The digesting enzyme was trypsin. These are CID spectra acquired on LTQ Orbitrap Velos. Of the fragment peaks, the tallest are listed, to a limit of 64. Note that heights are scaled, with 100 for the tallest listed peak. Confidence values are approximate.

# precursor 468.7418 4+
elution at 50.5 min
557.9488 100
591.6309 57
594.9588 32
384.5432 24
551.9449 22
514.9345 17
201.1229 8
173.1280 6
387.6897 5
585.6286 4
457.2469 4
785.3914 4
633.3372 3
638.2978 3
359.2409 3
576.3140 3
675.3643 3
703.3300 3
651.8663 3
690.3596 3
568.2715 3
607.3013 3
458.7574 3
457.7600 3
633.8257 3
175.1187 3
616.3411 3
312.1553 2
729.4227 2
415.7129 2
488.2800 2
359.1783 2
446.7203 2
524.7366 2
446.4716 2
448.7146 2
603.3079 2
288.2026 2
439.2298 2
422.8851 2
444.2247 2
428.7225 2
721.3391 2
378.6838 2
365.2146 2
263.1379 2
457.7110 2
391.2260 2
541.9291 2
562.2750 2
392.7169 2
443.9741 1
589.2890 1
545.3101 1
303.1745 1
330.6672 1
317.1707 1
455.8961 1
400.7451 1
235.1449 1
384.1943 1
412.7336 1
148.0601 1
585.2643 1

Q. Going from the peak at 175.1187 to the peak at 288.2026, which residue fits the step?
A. The separation is 113.0839, consistent with leucine or isoleucine (L/I) at residue mass 113.0841.

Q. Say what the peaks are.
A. 173.1280 = a2+; 175.1187 = y1+; 201.1229 = b2+; 288.2026 = y2+; 312.1553 = b3-H2O+; 384.5432 = y10+++; 422.8851 = y11+++; 443.9741 = y15++++; 444.2247 = y15++++ 13C; 514.9345 = y13+++; 557.9488 = y14+++; 576.3140 = y10++; 591.6309 = y15+++; 633.8257 = y11++; 690.3596 = y12++; 703.3300 = b6-H2O+; 721.3391 = b6+

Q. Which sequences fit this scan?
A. VTEYLDSENKKGYGLR
ID confidence: 98%